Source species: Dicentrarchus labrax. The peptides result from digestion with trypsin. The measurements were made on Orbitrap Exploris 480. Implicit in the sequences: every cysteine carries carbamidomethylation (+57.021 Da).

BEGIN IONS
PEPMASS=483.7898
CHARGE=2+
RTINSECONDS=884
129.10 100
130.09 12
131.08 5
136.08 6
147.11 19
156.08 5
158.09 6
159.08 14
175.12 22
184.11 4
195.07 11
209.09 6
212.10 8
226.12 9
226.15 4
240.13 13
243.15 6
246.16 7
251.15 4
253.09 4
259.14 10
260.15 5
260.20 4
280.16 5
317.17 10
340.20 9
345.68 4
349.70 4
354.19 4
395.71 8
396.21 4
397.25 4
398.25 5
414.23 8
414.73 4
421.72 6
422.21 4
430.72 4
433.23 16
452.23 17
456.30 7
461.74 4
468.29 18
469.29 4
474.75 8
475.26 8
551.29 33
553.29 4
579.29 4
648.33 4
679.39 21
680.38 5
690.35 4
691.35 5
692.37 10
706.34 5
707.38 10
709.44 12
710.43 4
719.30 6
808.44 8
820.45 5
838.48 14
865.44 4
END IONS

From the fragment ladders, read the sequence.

The precursor appears at m/z 483.7898 with charge 2+; its neutral mass is 965.565 Da.

Starting from water plus a proton (19.018), the y series reads from the C-terminus:
y1 147.11: +128.09 = K
y2 260.20: +113.09 = L/I
y3 397.25: +137.05 = H
y ion 709.44: +312.19 = a mass that would fit R + R
y ion 838.48: +129.04 = E
Final y -> MH+: 128.09 = K

We read the b series from the N-terminus, starting from a proton (1.007):
b ion 707.38: +706.37 = a gap that this step does not resolve
b ion 820.45: +113.07 = L/I
What is left from the last b ion to MH+ less water: 128.11 = K

Sequence with mass gaps: KE[312.19]HLK. Leu and Ile weigh the same, so both are written L.

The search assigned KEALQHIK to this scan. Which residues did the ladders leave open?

Gap 312.19 -> ALQ (312.180)
Calculated mass 965.566 Da; observed 965.565 Da.

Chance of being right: 0.99
Fragment assignments: y1-18 = 129.10, y1-17 = 130.09, y1 = 147.11, b2-18 = 240.13, y2 = 260.20, b6-17^2+ = 345.68, b6^2+ = 354.19, y3 = 397.25, b5-17 = 553.29, a6 = 679.39, b6-17 = 690.35, b6 = 707.38, y6 = 709.44, b7 = 820.45, y7 = 838.48